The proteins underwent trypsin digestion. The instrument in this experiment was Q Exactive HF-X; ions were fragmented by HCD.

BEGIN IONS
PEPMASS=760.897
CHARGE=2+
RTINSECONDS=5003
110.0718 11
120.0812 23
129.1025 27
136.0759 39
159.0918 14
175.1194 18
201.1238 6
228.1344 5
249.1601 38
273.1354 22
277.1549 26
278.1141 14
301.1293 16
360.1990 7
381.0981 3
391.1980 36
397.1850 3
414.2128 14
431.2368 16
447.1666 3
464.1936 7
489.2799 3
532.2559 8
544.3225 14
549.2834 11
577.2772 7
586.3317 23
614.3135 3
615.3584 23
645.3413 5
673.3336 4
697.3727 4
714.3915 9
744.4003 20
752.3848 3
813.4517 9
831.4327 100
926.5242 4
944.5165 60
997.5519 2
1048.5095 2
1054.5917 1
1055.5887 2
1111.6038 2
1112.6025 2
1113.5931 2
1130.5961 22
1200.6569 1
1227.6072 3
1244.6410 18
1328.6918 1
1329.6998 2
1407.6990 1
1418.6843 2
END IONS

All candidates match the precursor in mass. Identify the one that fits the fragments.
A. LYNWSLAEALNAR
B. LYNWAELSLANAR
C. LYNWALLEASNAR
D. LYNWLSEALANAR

D, LYNWLSEALANAR.

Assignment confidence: 0.99
Interpreted peaks: 175.1194 y1 | 360.1990 y3 | 431.2368 y4 | 544.3225 y5 | 615.3584 y6 | 744.4003 y7 | 831.4327 y8 | 944.5165 y9 | 1130.5961 y10 | 1244.6410 y11 | 1407.6990 y12 | 277.1549 b2 | 391.1980 b3 | 577.2772 b4 | 414.2128 y4-NH3 | 1227.6072 y11-NH3 | 614.3135 y11-NH3^2 | 673.3336 b5-NH3 | 249.1601 a2 | 549.2834 a4 | 752.3848 p-NH3^2 | 201.1238 internal-LS | 273.1354 internal-NW-CO | 278.1141 internal-YN | 301.1293 internal-NW | 464.1936 internal-YNW | 136.0759 imm. Y | 159.0918 imm. W